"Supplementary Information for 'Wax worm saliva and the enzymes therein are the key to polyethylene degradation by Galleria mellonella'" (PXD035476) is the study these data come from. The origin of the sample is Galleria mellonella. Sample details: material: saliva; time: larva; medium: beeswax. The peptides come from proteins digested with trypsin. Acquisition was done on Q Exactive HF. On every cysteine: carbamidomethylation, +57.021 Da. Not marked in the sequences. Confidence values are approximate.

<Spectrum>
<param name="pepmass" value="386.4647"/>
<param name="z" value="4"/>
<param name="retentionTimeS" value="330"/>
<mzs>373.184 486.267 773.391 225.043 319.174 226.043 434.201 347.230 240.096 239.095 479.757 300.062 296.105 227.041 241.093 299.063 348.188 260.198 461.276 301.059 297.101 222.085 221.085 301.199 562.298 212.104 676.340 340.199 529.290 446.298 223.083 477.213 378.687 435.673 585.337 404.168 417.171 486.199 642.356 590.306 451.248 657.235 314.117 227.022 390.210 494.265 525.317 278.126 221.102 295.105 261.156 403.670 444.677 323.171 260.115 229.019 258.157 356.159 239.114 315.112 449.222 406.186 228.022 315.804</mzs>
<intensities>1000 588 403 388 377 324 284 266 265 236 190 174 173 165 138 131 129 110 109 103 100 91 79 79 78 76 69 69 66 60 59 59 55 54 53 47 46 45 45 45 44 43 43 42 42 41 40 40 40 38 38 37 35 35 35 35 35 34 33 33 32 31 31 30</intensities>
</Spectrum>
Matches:
  RTDIVGKPNKN[Deamidated]GSR (firm)
Elemental formula: C63H111N23O22 | Calculated monoisotopic mass: 1541.8274 Da | Explained intensity: 46% | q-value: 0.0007 | Precursor neutral mass: 1541.830 Da | Residues whose order the peaks leave open: R1-T2, G12-R14
Marked peaks: 212.10 (internal PN), 258.16 (b2+), 319.17 (y3+), 340.20 (internal KPN), 356.16 (b3-NH3+), 373.18 (b3+), 378.69 (y7-NH3++), 417.17 (y4-NH3+), 434.20 (y4+), 451.25 (y8++), 479.76 (y9++), 486.27 (b4+), 529.29 (y10++), 562.30 (y5+), 585.34 (b5+), 642.36 (b6+), 676.34 (y6+), 773.39 (y7+)